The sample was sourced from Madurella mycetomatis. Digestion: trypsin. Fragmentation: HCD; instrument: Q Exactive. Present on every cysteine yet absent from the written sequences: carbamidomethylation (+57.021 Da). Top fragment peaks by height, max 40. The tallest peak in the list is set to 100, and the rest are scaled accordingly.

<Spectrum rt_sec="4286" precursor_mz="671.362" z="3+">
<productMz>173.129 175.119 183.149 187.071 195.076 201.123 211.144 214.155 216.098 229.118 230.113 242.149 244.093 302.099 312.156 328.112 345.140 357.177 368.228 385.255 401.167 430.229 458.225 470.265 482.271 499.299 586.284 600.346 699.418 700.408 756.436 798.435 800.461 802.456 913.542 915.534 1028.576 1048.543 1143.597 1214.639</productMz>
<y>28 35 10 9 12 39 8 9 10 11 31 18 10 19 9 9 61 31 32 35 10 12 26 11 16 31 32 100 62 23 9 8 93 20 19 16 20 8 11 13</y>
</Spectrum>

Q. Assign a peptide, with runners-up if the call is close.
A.
1) TQDIQIVADDLTVTNPLR | very strong, 99%

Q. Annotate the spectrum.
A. 173.13 = TV-CO internal, 175.12 = y1+, 183.15 = PL-CO internal, 187.07 = AD internal, 201.12 = TV internal, 211.14 = PL internal, 214.16 = IQ-CO internal, 216.10 = TN internal, 229.12 = DI internal, 230.11 = b2+, 242.15 = IQ internal, 244.09 = QD internal, 302.10 = ADD internal, 328.11 = b3-NH3+, 345.14 = b3+, 357.18 = QDI internal, 368.23 = y3-NH3+, 385.26 = y3+, 401.17 = VADD internal, 430.23 = a4+, 458.23 = b4+, 470.27 = DIQI internal, 482.27 = y4-NH3+, 499.30 = y4+, 586.28 = b5+, 600.35 = y5+, 699.42 = y6+, 798.44 = b7+, 800.46 = y7+, 913.54 = y8+, 1028.58 = y9+, 1143.60 = y10+, 1214.64 = y11+

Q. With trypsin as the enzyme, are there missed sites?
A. None.

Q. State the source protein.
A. Enolase (MMYC01_204193, A0A175W3F4), residues 314 to 331.

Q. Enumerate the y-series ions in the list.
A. y1, y3, y4, y5, y6, y7, y8, y9, y10 and y11.

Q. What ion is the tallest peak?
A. m/z 600.346, ion y5+, the last 5 residues (TNPLR), charge 1+.